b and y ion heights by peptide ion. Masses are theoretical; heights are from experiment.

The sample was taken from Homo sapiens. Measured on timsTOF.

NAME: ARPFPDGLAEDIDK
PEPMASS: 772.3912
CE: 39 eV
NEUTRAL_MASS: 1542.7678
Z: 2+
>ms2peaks
262.14  80.2 = y2
375.22  52.5 = y3
472.27  74.3 = b4
684.35  45.6 = b6
690.33  56.4 = y6
741.37  100.0 = b7
803.41  50.5 = y7
854.45  32.7 = b8
860.44  44.6 = y8
925.49  18.8 = b9
975.46  24.8 = y9
1054.53  35.6 = b10
1169.56  74.3 = b11

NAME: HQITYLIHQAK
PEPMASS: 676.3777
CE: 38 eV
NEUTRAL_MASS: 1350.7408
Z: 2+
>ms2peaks
266.12  85.1 = b2
346.21  64.9 = y3
379.21  48.2 = b3
480.26  62.3 = b4
483.27  57.0 = y4
596.35  50.9 = y5
643.32  100.0 = b5
709.44  93.0 = y6
756.40  16.7 = b6
869.49  83.3 = b7
872.50  50.9 = y7
973.55  62.3 = y8
1006.55  25.4 = b8
1086.63  96.5 = y9

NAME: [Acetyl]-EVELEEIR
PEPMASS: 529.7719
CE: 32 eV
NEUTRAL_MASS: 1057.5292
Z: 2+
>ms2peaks
288.20  66.7 = y2
417.25  38.5 = y3
546.29  87.2 = y4
642.30  100.0 = b5
659.37  46.1 = y5

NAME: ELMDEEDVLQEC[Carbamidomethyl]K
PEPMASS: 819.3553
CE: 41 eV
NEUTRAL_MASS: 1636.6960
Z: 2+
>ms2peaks
243.13  59.5 = b2
307.14  76.9 = y2
436.19  72.7 = y3
489.20  38.8 = b4
564.24  84.3 = y4
618.24  93.4 = b5
677.33  74.4 = y5
747.29  85.1 = b6
776.40  51.2 = y6
862.31  100.0 = b7
891.42  99.2 = y7
961.38  75.2 = b8
1020.47  48.8 = y8
1149.51  20.7 = y9
1264.54  81.8 = y10
1395.58  64.5 = y11

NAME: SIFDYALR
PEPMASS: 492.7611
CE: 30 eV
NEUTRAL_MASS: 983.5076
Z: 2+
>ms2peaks
359.24  33.5 = y3
522.30  58.0 = y4
637.33  85.8 = y5
784.40  100.0 = y6
897.48  33.0 = y7

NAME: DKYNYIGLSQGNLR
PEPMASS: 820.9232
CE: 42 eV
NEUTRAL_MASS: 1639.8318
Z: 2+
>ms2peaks
288.20  25.5 = y2
407.19  22.9 = b3
459.27  40.3 = y4
521.24  23.4 = b4
587.33  100.0 = y5
674.36  64.9 = y6
684.30  17.7 = b5
787.44  51.5 = y7
797.38  33.3 = b6
844.46  16.9 = y8
854.40  9.5 = b7
957.55  54.1 = y9
967.49  23.8 = b8
1120.61  43.3 = y10
1234.65  14.3 = y11

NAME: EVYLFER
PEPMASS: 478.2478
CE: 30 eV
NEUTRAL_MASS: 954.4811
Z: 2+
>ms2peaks
229.12  42.6 = b2
451.23  52.3 = y3
564.31  100.0 = y4
727.38  33.0 = y5
781.38  17.0 = b6
826.45  27.8 = y6

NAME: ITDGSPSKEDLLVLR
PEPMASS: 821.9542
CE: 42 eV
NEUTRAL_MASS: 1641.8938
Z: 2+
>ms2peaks
474.22  53.5 = b5
500.36  100.0 = y4
613.44  66.7 = y5
728.47  35.4 = y6
857.51  75.8 = y7
1030.47  54.5 = b10
1169.69  82.8 = y10
1256.72  48.5 = y11

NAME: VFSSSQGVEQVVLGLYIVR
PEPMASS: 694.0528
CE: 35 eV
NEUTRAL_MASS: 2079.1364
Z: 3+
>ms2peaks
247.14  38.0 = b2
334.18  25.1 = b3
387.27  55.6 = y3
550.33  25.7 = y4
636.30  34.2 = b6
663.42  20.8 = y5
693.32  27.3 = b7
720.44  59.9 = y6
792.39  43.8 = b8
833.52  100.0 = y7
921.43  21.9 = b9
932.59  38.5 = y8
1031.66  6.4 = y9
1049.49  11.8 = b10
1148.56  35.8 = b11
1247.63  10.7 = b12
1288.76  47.6 = y11

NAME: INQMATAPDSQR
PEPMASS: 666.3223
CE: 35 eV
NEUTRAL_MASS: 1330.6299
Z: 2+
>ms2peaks
505.24  67.0 = y4
602.29  42.7 = y5
673.33  100.0 = y6
774.37  53.4 = y7
845.41  37.9 = y8
976.45  78.7 = y9

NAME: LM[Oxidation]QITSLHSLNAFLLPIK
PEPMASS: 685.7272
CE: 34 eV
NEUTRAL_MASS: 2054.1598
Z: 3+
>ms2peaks
357.25  88.8 = y3
389.19  45.9 = b3
470.33  58.2 = y4
583.42  9.2 = y5
663.35  64.3 = b12++
777.46  100.0 = y14++
834.00  53.1 = y15++
898.03  74.5 = y16++
915.57  40.8 = y8
971.55  50.0 = y17++
1028.65  57.1 = y9
1252.74  74.5 = y11

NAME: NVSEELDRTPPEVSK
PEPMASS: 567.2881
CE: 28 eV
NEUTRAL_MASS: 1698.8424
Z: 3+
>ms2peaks
234.14  9.9 = y2
333.21  5.4 = y3
514.77  41.5 = y9++
559.31  12.3 = y5
571.31  10.7 = y10++
635.84  14.4 = y11++
656.36  14.5 = y6
684.33  6.7 = b12++
700.36  7.3 = y12++
743.87  100.0 = y13++
793.41  7.6 = y14++
913.51  4.2 = y8

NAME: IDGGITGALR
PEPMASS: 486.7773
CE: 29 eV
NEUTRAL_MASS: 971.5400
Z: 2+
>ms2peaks
229.12  32.2 = b2
343.16  29.8 = b4
416.26  67.4 = y4
517.31  100.0 = y5
630.39  31.4 = y6
685.35  32.5 = b8
687.41  35.3 = y7
744.44  49.4 = y8
859.46  58.8 = y9

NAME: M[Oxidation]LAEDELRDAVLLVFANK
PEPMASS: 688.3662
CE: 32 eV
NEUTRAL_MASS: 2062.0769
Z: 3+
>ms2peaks
261.13  75.8 = b2
332.16  71.4 = b3
332.19  73.6 = y3
479.26  33.0 = y4
578.33  34.1 = y5
580.77  100.0 = b10++
630.30  81.3 = b11++
686.84  53.9 = b12++
691.41  67.0 = y6
744.43  76.9 = y13++
804.50  43.9 = y7
866.45  26.4 = b15++
866.47  85.7 = y15++
901.97  83.5 = b16++
901.99  57.1 = y16++
903.57  33.0 = y8
958.53  58.3 = y17++